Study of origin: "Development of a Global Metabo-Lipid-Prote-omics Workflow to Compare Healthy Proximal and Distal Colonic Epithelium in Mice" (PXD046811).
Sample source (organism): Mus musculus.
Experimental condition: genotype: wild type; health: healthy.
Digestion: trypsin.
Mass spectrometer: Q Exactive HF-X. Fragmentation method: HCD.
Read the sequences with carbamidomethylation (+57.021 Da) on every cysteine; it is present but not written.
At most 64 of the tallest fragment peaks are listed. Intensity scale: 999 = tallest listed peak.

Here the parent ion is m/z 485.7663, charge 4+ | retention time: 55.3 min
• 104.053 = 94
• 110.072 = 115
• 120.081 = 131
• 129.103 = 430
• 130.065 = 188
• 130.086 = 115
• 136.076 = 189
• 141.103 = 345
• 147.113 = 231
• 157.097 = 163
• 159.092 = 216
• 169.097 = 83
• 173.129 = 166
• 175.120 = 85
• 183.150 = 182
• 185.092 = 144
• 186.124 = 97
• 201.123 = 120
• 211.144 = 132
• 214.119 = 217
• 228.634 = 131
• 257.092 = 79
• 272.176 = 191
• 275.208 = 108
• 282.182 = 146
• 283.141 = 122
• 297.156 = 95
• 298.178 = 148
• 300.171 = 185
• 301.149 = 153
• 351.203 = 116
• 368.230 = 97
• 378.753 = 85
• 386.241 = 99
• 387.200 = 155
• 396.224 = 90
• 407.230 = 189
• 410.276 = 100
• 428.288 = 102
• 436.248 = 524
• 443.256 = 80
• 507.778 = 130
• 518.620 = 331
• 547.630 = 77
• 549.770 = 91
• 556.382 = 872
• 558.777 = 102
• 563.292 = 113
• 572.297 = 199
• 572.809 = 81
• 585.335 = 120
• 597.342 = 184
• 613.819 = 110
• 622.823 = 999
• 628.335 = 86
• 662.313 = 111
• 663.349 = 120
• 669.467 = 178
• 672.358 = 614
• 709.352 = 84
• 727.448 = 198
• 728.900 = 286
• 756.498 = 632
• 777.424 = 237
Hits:
1) IWSPLVTEEGKRHPYK, secure
Elemental formula: C90H138N24O24
Bond coverage: 10 of 15
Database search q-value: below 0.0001
From protein: PDZ and LIM domain protein 1 (Pdlim1, O70400)
Taxon: Mus musculus
Marked peaks: {"622.823": "y10 2+", "672.358": "y11 2+", "129.103": "y1-H2O", "518.620": "y13 3+", "728.900": "y12 2+", "777.424": "y13 2+", "147.113": "y1", "159.092": "Imm-W", "572.297": "y9 2+", "272.176": "a2", "136.076": "Imm-Y", "407.230": "y3", "300.171": "b2", "597.342": "b5", "183.150": "int PL-CO", "173.129": "int VT-CO", "157.097": "int SP-CO", "387.200": "b3", "298.178": "int SPL", "185.092": "int SP", "211.144": "int PL", "507.778": "y8 2+", "201.123": "int VT", "663.349": "y11-H2O 2+", "130.086": "y1-NH3", "110.072": "Imm-H", "563.292": "y9-H2O 2+", "613.819": "y10-H2O 2+", "186.124": "int GK", "443.256": "y7 2+", "547.630": "y14 3+"}
Apparently also in the isolation window: GGVSLPALKK/2 at m/z 485.31, with b3 214.119, y2 275.208, b4 301.149, y5 556.382, y6 669.467, y7 756.498